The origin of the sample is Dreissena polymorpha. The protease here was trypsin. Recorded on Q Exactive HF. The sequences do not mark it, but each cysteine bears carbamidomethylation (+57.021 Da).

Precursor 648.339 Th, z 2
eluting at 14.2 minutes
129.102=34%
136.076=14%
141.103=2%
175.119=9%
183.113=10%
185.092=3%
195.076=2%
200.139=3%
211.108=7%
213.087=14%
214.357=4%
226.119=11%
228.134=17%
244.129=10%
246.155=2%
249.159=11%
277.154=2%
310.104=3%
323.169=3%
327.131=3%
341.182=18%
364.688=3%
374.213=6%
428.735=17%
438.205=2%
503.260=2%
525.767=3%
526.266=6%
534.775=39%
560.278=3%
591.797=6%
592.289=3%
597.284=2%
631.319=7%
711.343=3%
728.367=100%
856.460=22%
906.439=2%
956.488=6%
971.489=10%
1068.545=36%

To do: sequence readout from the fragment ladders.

The precursor sits at m/z 648.339 with charge 2+, so the neutral mass is 1294.663 Da.

y fragments, read from the C-terminus, starting with one water and one proton (19.018):
y1 175.119: +156.101 = R
y2 246.155: +71.036 = A
y3 374.213: +128.058 = Q
y4 503.260: +129.047 = E
y5 631.319: +128.059 = Q
y6 728.367: +97.048 = P
y7 856.460: +128.093 = K
y8 971.489: +115.029 = D
y9 1068.545: +97.056 = P
Mass difference, last y ion to MH+: 227.13 = possibly A + R, or L/I + N, or Q + V (order not shown)

Sequence with mass gaps: [227.13 Da]PDKPQEQAR.

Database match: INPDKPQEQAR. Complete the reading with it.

IN accounts for the 227.13 gap (calc. 227.127).
The whole peptide comes to 1294.663 Da, against 1294.663 measured.

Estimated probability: 0.99
Peak labels:
y6 728.367
y9^2 534.775
y9 1068.545
y7 856.460
int(PDK) 341.182
b2 228.134
y7^2 428.735
int(PD) 213.087
int(PQ) 226.119
int(DK) 244.129
y8 971.489
y1 175.119
b2-NH3 211.108
y5 631.319
y3 374.213
y9-NH3^2 526.266
y10^2 591.797
int(PD-CO) 185.092
y6-NH3 711.343
a2 200.139
y6^2 364.688
int(NPD) 327.131
b9^2 525.767
y4 503.260
y2 246.155